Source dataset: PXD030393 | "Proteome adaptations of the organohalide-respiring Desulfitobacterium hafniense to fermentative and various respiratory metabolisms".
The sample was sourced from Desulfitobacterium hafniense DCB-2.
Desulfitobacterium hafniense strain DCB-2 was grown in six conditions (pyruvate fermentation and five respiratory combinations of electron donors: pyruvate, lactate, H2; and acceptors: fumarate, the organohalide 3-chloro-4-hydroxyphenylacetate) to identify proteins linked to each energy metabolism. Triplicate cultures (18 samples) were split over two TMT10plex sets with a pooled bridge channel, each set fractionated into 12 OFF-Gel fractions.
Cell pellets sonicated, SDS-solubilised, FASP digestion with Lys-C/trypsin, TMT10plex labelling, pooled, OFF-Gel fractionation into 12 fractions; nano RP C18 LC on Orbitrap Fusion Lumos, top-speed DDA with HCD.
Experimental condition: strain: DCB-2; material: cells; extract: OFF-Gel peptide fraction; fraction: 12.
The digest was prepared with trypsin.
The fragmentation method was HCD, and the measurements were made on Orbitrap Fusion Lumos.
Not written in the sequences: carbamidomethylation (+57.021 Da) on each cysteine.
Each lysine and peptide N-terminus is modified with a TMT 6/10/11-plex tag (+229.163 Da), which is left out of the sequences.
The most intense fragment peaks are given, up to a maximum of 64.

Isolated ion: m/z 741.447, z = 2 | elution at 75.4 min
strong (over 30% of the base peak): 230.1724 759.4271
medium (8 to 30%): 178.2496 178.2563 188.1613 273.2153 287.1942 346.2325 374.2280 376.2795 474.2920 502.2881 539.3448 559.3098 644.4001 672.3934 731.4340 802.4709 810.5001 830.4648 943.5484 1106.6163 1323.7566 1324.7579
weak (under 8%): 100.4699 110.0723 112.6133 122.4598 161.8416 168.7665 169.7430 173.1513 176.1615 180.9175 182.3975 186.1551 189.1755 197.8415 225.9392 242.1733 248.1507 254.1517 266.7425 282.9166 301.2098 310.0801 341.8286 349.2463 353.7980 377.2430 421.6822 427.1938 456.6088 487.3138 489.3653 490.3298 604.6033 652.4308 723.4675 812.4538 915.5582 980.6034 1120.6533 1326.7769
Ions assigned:
* 376.28 = y1 +K
* 539.34 = y2 +Y
* 652.43 = y3 +I
* 723.47 = y4 +A
* 810.50 = y5 +S
* 980.60 = y7 +GI
* 287.19 = b1 +G
* 374.23 = b2 +S
* 502.29 = b3 +Q
* 559.31 = b4 +G
* 672.39 = b5 +I
* 759.43 = b6 +S
* 830.46 = b7 +A
* 943.55 = b8 +I
* 1106.62 = b9 +Y
* 812.45 = b7-H2O
* 346.23 = a2
* 474.29 = a3
* 644.40 = a5
* 731.43 = a6
* 802.47 = a7
* 915.56 = a8
* 230.17 = intact tag
Best hit: GSQGISAIYK, very strong
Modifications: only the fixed ones
Formula: C61[13C]8H114N14[15N]2O19
Calculated mass: 1480.8655 Da
Share of listed intensity explained: 66%
Precursor neutral mass: 1480.879 Da